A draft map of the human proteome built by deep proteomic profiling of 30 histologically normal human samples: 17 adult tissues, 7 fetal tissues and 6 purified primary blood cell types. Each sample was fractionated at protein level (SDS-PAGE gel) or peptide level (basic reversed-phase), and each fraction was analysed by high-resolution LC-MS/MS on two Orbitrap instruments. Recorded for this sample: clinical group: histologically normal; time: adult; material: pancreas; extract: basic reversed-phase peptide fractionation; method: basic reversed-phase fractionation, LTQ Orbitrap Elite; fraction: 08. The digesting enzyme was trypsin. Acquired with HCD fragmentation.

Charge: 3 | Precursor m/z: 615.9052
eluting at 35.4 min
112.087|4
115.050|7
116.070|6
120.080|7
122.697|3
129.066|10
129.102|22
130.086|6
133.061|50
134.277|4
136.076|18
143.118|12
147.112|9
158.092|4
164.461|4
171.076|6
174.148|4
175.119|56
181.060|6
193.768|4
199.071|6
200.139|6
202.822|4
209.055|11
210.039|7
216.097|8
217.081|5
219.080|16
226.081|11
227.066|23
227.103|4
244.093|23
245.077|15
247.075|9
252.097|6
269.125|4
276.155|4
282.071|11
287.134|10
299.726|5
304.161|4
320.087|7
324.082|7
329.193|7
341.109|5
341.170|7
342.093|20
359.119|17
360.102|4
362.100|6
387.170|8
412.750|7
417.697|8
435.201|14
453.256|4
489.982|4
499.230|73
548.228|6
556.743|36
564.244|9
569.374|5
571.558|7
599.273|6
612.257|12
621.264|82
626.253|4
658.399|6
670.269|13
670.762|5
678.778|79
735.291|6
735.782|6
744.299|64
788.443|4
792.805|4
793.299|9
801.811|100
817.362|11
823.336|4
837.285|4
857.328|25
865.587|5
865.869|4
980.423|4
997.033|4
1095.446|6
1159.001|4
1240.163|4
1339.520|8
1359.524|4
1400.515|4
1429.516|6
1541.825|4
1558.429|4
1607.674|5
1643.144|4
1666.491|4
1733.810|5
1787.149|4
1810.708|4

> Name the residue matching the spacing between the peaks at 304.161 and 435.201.
The gap equals 131.040 and corresponds to methionine (M), which has a residue mass of 131.040.

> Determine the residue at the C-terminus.
Arginine [R].

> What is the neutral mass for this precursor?
1844.694 Da, obtained as 3 × (m/z − 1.00728).

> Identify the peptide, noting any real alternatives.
{"DQDMDEDYNREMER": "almost certain, 99%"}

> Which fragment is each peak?
imm(R-NH3) = 112.09, imm(Y) = 136.08, y1-NH3 = 158.09, y1 = 175.12, a2 = 216.10, internal DE-CO = 217.08, internal DM-CO = 219.08, b2-H2O = 226.08, b2-NH3 = 227.07, b2 = 244.09, internal DE = 245.08, internal DM = 247.08, y2-NH3 = 287.13, y2 = 304.16, b3-H2O = 341.11, b3-NH3 = 342.09, b3 = 359.12, internal DED = 360.10, internal DMD = 362.10, y6(2+) = 417.70, y3 = 435.20, y7(2+) = 499.23, y8-NH3(2+) = 548.23, y8(2+) = 556.74, y4 = 564.24, y9-H2O(2+) = 612.26, y9(2+) = 621.26, y10-NH3(2+) = 670.27, y10(2+) = 678.78, y11-H2O(2+) = 735.29, y11-NH3(2+) = 735.78, y11(2+) = 744.30, y12-H2O(2+) = 792.81, y12-NH3(2+) = 793.30, y12(2+) = 801.81, y6-NH3 = 817.36, y13-NH3(2+) = 857.33, y7-NH3 = 980.42, y8-NH3 = 1095.45, y10-NH3 = 1339.52